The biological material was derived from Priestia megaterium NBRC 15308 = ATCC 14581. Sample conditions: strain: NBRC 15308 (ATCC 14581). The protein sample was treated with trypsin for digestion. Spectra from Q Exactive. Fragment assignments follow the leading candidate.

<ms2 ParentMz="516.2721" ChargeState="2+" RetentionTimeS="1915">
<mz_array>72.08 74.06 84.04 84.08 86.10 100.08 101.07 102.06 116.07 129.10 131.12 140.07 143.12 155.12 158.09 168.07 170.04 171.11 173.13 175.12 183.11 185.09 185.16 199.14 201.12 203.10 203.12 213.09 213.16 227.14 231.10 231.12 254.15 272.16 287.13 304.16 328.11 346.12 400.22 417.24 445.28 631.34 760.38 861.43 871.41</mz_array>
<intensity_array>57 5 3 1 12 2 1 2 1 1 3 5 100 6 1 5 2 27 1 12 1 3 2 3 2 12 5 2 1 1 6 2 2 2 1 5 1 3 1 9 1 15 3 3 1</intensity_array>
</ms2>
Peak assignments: 143.12 -> a2, 72.08 -> V immonium, 171.11 -> b2, 631.34 -> y5, 203.10 -> internal TE-28, 86.10 -> L/I immonium, 175.12 -> y1, 417.24 -> y3, 231.10 -> internal TE, 74.06 -> T immonium, 304.16 -> y2, 346.12 -> internal TED, 861.43 -> y7, 84.04 -> E-18 immonium, 760.38 -> y6, 254.15 -> b3-18, 213.09 -> internal TE-18, 272.16 -> b3, 201.12 -> internal VT, 185.16 -> internal VL-28, 102.06 -> E immonium, 328.11 -> internal TED-18, 158.09 -> y1-17, 183.11 -> internal VT-18, 287.13 -> y2-17, 213.16 -> internal VL, 173.13 -> internal VT-28, 400.22 -> y3-17
Candidates, best first:
- AVTEDVLER (99%)
Modified residues: none
Elemental formula: C43H74N12O17
Protein match: Ribonucleoside-diphosphate reductase (BG04_1875, A0A0B6AI11)
Precursor neutral mass: 1030.530 Da
Order not fixed by the main ion series: A1-V2, D5-V6